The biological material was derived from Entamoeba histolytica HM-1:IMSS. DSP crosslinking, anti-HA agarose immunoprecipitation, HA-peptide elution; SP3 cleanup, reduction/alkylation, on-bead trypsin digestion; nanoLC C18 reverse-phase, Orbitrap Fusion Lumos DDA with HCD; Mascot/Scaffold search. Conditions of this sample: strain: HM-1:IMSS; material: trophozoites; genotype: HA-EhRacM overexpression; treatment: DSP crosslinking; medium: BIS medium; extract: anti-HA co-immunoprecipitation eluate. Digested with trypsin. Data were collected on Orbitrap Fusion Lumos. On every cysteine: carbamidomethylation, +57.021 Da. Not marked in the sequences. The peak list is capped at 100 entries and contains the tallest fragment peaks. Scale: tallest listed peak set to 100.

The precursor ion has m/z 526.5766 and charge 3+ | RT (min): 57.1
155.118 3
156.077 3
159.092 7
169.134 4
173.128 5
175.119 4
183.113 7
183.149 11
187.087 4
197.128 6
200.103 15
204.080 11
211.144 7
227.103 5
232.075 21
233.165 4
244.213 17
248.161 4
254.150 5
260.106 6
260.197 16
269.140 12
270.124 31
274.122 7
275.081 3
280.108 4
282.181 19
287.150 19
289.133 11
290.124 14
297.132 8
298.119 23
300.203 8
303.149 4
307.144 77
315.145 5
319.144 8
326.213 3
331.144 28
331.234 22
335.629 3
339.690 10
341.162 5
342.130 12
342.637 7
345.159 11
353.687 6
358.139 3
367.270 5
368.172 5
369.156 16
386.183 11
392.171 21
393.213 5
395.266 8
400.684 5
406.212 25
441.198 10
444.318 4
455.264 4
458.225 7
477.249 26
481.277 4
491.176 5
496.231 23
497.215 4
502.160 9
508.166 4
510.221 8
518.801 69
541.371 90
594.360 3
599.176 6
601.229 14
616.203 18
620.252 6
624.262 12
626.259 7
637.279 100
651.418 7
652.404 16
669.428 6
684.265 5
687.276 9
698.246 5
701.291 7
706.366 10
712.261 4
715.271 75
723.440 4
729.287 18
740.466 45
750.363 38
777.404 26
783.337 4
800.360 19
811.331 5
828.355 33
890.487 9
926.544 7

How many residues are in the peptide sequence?
Residues: 13.

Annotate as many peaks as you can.
637.279 is y5, 307.144 is y2, 715.271 is b6, 750.363 is y6, 828.355 is b7, 331.144 is int. CAV, 477.249 is y4, 406.212 is y3, 800.360 is a7, 729.287 is int. PEDCNI, 616.203 is int. PEDCN, 601.229 is b5, 342.130 is int. PED, 345.159 is int. ICA, 289.133 is y2-H2O, 441.198 is b4, 502.160 is int. PEDC, 687.276 is a6, 319.144 is y5²⁺, 620.252 is y5-NH3, 197.128 is b2, 698.246 is b6-NH3, 491.176 is int. CAVC, 811.331 is b7-NH3, 169.134 is a2

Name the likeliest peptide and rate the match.
VPEDCNIICAVCK (very high, 99%)

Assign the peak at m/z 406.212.
m/z 406.212 is y3: the last 3 residues (VCK), charge 1+.